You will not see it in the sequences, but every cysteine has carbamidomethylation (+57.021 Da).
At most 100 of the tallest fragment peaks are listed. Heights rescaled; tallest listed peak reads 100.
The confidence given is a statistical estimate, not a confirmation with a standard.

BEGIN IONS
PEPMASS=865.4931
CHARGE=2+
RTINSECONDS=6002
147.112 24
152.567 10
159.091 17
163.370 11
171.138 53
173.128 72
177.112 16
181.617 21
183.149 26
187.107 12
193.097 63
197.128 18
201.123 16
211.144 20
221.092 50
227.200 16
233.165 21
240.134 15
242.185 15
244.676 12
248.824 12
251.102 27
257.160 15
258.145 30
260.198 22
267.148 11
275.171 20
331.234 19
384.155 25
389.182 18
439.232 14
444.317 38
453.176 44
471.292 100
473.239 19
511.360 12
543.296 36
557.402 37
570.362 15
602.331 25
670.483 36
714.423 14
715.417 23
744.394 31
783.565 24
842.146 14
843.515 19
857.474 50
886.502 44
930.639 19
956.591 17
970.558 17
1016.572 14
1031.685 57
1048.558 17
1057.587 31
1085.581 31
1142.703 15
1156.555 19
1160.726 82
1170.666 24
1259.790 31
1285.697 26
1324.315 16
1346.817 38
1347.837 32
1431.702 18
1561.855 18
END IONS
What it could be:
  GYYSVETFLLLLALK (99%)
Elemental formula: C85H132N16O22; Precursor mass error: +0.8 ppm; Backbone bonds with an ion: 13 of 14; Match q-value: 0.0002; Protein match: Serine/threonine-protein phosphatase 4 catalytic subunit (Pp4-19C, O76932)
Fragment assignments: 147.112 is y1, 193.097 is a2, 221.092 is b2, 242.185 is y2-H2O, 260.198 is y2, 331.234 is y3, 384.155 is b3, 444.317 is y4, 453.176 is b4-H2O, 557.402 is y5, 670.483 is y6, 783.565 is y7, 930.639 is y8, 1031.685 is y9, 1160.726 is y10, 1259.790 is y11, 1346.817 is y12

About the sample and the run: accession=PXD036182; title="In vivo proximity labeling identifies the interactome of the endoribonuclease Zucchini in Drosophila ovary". The specimen is from Drosophila melanogaster. Sample details: material: ovary; extract: streptavidin-enriched biotinylated peptides. Digestion of the proteins employed trypsin. Instrument: Orbitrap Eclipse (fragmentation by HCD).